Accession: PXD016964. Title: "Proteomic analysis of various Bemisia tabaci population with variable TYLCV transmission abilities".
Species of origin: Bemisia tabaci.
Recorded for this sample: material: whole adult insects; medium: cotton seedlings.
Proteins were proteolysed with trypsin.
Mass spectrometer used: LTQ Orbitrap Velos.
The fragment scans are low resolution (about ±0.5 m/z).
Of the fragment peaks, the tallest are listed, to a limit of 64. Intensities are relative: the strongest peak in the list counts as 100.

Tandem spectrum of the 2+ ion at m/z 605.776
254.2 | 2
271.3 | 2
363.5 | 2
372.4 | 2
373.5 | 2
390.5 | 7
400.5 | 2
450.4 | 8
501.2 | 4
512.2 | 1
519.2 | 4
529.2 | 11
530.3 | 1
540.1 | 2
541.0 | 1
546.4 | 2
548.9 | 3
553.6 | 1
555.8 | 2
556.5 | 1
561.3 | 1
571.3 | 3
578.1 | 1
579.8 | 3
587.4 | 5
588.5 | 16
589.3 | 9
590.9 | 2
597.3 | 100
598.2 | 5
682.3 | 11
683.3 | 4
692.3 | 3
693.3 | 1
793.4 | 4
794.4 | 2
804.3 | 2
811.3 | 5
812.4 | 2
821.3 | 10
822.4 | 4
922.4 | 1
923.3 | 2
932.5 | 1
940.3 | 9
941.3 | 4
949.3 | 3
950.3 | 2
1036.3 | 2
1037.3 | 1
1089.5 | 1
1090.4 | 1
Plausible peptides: {"NREEYEQSR": "near certain"}
Explained intensity: 29%
Bonds covered: 8 of 8
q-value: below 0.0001
Protein's organism: Bemisia tabaci
Measured neutral mass: 1209.537 Da
Identified fragments:
y5 682.3
b4 529.2
b6 821.3
y7 940.3
y6 811.3
y7 isotope 941.3
b6 isotope 822.4
y4 519.2
y5 isotope 683.3
b7 949.3
b5 692.3
y8^2+ 548.9
b2-NH3 254.2
b8 1036.3
b7 isotope 950.3
y6 isotope 812.4
b4 isotope 530.3
b5 isotope 693.3
b8 isotope 1037.3